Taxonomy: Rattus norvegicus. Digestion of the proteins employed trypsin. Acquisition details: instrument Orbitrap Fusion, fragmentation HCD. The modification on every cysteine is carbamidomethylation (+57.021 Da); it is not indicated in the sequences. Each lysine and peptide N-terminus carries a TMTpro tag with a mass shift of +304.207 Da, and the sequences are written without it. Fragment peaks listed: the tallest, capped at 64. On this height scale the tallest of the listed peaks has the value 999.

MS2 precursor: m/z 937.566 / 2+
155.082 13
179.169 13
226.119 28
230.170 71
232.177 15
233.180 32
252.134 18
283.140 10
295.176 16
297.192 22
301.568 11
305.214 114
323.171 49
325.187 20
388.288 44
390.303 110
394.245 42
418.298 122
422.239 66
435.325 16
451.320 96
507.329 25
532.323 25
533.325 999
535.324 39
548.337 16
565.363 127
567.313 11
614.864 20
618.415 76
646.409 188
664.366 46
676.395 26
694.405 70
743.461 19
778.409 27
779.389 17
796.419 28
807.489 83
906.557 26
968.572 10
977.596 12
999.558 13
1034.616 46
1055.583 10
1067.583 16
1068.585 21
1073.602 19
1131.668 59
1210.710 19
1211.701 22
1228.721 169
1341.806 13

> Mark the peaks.
* 451.320 = y1 +K
* 565.363 = y2 +N
* 694.405 = y3 +E
* 807.489 = y4 +L
* 906.557 = y5 +V
* 977.596 = y6 +A
* 1034.616 = y7 +G
* 1131.668 = y8 +P
* 1228.721 = y9 +P
* 614.864 = y9++
* 1341.806 = y10 +I
* 418.298 = b1 +I
* 533.325 = b2 +D
* 646.409 = b3 +I
* 743.461 = b4 +P
* 968.572 = b7 +PGA
* 548.337 = y2-NH3
* 676.395 = y3-H2O
* 1210.710 = y9-H2O
* 1211.701 = y9-NH3
* 390.303 = a1
* 618.415 = a3
* 155.082 = int PG
* 226.119 = int PGA
* 252.134 = int PPG
* 323.171 = int PPGA
* 325.187 = int PGAV
* 422.239 = int PPGAV
* 535.324 = int PPGAVL
* 567.313 = int PGAVLE
* 305.214 = intact tag

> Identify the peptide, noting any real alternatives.
IDIPPGAVLENK (0.99)